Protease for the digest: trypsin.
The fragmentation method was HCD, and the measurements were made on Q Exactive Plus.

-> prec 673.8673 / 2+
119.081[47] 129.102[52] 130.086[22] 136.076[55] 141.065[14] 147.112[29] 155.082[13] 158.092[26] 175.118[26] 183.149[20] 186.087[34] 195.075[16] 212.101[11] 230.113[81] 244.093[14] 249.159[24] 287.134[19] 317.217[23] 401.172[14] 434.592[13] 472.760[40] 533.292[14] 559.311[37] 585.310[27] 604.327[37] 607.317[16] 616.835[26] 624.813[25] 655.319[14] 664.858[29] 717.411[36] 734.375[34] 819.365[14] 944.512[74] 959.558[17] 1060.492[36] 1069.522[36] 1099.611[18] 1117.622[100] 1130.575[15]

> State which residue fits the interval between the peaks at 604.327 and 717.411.
Gap of 113.084 observed, consistent with residue mass 113.084 for leucine or isoleucine (L/I).

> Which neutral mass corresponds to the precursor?
1345.720 Da, obtained as 2 × (m/z − 1.00728).

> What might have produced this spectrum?
TQGTK[GG]IASEGLK, 99%

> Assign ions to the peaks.
y1 at 147.112, y3 at 317.217, y5 at 533.292, y6 at 604.327, y7 at 717.411, y8 at 959.558, y10 at 1117.622, y10^2 at 559.311, b2 at 230.113, b3 at 287.134, y1-H2O at 129.102, y1-NH3 at 130.086, y10-H2O at 1099.611, b2-H2O at 212.101, b10-H2O at 1069.522, p-H2O^2 at 664.858, internal QG-CO at 158.092, internal QG at 186.087

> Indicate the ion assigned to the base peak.
The signal at m/z 1117.622 is annotated y10: the last 10 residues (GTKIASEGLK), charge 1+.

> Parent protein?
Small ribosomal subunit protein eS1z (RPS3AA, Q9CAV0), residues 51 to 62 (shared; other genes: 1).

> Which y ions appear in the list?
y1, y3, y5, y6, y7, y8 and y10.

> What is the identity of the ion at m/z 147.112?
The ion observed at m/z 147.112 is y1. It represents the last residue (K), charge 1+.